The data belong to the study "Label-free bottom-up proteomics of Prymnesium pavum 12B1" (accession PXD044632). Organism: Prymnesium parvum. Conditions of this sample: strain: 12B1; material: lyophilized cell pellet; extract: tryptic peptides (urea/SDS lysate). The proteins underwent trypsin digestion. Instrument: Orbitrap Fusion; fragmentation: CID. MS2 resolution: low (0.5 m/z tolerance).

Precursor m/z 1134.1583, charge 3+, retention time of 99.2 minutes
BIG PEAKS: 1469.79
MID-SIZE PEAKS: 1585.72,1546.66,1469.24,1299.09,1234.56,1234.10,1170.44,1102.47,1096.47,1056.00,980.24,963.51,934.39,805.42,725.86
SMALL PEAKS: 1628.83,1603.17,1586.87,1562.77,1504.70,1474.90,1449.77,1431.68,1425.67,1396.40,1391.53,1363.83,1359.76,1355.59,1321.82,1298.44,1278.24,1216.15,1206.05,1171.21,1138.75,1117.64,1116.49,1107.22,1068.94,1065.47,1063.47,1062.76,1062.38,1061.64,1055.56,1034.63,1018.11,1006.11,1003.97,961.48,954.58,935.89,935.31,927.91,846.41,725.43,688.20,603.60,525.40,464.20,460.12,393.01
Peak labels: 1585.72 (y14+), 927.91 (y17++), 1006.11 (y18++), 1055.56 (y19++), 1170.44 (y22++), 1234.10 (y24++), 1469.24 (y28++), 980.24 (y28+++), 1504.70 (y29++), 1096.47 (y31+++), 393.01 (b4+), 464.20 (b5+), 805.42 (b8+), 934.39 (b9+), 1062.38 (b11+), 1546.66 (b16+), 1425.67 (b28++), 1102.47 (b12-NH3+), 963.51 (a10+), 1586.87 (y14+ 13C)
Top candidate: GGYDAPMLEGAGGDVRPGDWTC(+57.02)ANC(+57.02)GANVFASK
Certainty: 0.90
Mods: carbamidomethylation on C22 and carbamidomethylation on C25
Theoretical neutral mass: 3399.4707 Da
Precursor mass error: -5.2 ppm
Intensity explained: 36%
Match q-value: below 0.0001
Neutral mass: 3399.453 Da
Order taken from the database: Y3-D4, P6-L8, G10-A11, G12-D14, P17-D19, W20-N28, V29-K33